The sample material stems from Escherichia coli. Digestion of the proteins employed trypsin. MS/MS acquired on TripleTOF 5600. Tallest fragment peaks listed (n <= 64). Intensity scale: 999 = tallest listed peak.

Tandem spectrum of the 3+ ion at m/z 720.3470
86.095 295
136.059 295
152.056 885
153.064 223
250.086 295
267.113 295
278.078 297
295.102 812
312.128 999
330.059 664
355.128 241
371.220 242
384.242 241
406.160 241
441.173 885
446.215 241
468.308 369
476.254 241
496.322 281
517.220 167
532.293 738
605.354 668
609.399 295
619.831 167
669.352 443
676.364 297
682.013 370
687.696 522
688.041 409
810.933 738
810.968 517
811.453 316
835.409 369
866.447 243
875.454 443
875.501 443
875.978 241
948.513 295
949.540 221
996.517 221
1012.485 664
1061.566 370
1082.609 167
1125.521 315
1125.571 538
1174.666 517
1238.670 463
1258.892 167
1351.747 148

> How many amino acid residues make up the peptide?
18 residues long.

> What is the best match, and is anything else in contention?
{"S(ph)NQEPATILLIDDHPM(ox)LR": 0.99}

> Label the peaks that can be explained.
86.095 [immonium L/I] | 312.128 [b3-H3PO4] | 441.173 [b4-H3PO4] | 532.293 [y4] | 605.354 [y5-CH4SO] | 609.399 [int PATILL] | 619.831 [y10²⁺] | 669.352 [y5] | 676.364 [y11²⁺] | 687.696 [parent-H3PO4³⁺] | 810.933 [y14²⁺] | 835.409 [y7-CH4SO] | 866.447 [y15-H2O²⁺] | 875.454 [y15²⁺] | 996.517 [y17²⁺] | 1012.485 [y8] | 1061.566 [y9-CH4SO] | 1125.571 [y9] | 1238.670 [y10] | 1351.747 [y11]

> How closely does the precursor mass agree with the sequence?
The error is +2.9 ppm relative to the theoretical m/z of 720.3449.

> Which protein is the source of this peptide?
Nitrate/nitrite response regulator protein NarL (narL, P0AF30), residues 2 to 19.

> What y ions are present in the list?
y4, y5, y8, y9, y10, y11, y14, y15 and y17.

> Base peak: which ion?
The ion observed at m/z 312.128 is b3-H3PO4. It represents the first 3 residues (SNQ), charge 1+ after loss of phosphoric acid.